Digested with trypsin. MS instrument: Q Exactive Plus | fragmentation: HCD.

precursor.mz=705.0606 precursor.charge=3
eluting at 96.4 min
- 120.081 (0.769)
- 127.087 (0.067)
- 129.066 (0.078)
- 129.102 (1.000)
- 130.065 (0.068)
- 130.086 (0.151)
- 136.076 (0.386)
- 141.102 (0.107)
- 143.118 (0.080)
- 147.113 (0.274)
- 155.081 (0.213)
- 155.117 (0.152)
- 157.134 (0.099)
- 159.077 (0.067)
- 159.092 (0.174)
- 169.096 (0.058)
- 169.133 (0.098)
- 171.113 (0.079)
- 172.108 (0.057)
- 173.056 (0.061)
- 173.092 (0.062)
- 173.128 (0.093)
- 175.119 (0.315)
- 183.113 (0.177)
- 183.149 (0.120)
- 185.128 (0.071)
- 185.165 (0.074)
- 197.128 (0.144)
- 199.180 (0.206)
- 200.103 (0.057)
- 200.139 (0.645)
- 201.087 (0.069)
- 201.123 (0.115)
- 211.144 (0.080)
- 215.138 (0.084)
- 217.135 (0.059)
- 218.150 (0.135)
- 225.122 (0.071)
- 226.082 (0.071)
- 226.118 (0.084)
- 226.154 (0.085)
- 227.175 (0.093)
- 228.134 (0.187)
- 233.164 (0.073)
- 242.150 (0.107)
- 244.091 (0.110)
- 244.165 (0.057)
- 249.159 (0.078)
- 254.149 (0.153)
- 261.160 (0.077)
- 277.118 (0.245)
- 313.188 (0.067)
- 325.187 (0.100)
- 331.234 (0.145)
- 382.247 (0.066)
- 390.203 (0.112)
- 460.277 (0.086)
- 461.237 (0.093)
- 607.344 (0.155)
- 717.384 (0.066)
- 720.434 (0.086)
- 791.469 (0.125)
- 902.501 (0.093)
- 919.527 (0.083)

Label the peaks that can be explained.
- 129.10: y1-H2O
- 120.08: F immonium
- 200.14: a2
- 147.11: y1
- 228.13: b2
- 607.34: y5
- 254.15: int. PGV
- 130.09: y1-NH3
- 331.23: y3
- 218.15: y2
- 791.47: y7
- 201.12: y2-NH3
- 390.20: int. IFE
- 325.19: int. PGVA
- 461.24: int. AIFE
- 902.50: y8-NH3
- 460.28: y4
- 720.43: y6
- 919.53: y8
- 313.19: int. LQA
- 382.25: int. KPGV
- 717.38: y13²⁺

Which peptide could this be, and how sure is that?
NIKPGVATGDQLQAIFELAK
Conf.: 0.99